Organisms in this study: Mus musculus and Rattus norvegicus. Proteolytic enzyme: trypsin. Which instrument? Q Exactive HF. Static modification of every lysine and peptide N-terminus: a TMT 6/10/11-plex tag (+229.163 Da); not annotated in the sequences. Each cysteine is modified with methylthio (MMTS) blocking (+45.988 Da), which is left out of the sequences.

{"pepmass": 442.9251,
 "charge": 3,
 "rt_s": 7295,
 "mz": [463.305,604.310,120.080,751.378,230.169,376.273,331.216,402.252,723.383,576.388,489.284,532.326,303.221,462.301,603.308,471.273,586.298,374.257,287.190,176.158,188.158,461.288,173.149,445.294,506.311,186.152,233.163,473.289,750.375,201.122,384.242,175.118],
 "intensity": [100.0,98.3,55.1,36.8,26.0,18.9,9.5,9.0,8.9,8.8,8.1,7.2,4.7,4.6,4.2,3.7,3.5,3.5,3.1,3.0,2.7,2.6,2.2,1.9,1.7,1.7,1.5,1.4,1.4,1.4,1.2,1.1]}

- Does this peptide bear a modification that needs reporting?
  The answer is no.

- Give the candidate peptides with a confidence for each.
  TASDFISK (firm)

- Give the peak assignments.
  immonium F (120.080), IS internal (201.122), intact tag (230.169), a1 (303.221), b1 (331.216), a2 (374.257), y1 (376.273), b2-H2O (384.242), b2 (402.252), y2-H2O (445.294), a3 (461.288), y2 (463.305), b3-H2O (471.273), b3 (489.284), y3 (576.388), b4-H2O (586.298), b4 (604.310), a5 (723.383), b5 (751.378)

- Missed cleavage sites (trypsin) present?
  Count: 0.

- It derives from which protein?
  Gelsolin (Gsn, P13020, Mus musculus), residues 359 to 366; it is shared, with other genes numbering 2.

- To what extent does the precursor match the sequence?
  The computed m/z is 442.9272; the error is therefore -4.7 ppm.